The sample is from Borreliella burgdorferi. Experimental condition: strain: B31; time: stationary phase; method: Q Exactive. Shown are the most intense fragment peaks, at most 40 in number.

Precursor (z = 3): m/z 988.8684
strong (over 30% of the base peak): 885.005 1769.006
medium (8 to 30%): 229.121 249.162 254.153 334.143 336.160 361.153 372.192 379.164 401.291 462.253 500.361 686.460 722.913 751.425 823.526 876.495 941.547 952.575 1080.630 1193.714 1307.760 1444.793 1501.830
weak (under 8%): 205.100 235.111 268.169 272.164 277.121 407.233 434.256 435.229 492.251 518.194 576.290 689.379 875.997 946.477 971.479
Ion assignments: none made
Peptide: no peptide assigned